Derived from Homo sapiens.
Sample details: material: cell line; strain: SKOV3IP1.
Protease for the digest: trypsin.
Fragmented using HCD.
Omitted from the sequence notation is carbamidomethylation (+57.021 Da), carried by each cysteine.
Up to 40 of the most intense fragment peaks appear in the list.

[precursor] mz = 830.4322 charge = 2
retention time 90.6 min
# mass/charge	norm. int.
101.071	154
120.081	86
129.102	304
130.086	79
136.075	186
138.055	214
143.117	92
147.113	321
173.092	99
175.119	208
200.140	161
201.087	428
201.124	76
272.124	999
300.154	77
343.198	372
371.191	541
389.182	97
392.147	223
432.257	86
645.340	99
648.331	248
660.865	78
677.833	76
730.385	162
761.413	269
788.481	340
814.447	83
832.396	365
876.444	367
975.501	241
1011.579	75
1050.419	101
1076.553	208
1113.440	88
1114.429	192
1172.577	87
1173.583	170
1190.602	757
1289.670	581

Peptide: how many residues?
The peptide is 15 residues long.

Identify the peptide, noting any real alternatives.
AEAVVNTVDISEREK
Confidence in the match: high, 99%
Other contenders: none close

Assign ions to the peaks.
129.10 = y1-H2O, 130.09 = y1-NH3, 147.11 = y1, 173.09 = a2, 201.09 = b2, 201.12 = int(TV), 272.12 = b3, 300.15 = int(EAV), 343.20 = a4, 371.19 = b4, 432.26 = y3, 645.34 = y11^2+, 648.33 = y5, 730.39 = y13^2+, 761.41 = y6, 876.44 = y7, 975.50 = y8, 1076.55 = y9, 1173.58 = y10-NH3, 1190.60 = y10, 1289.67 = y11

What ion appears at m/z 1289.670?
m/z 1289.670 corresponds to y11, i.e. the last 11 residues (VNTVDISEREK), charge 1+.

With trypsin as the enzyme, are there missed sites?
The count is 1, after R13.

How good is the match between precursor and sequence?
m/z calculated: 830.4310. Resulting error: +1.4 ppm.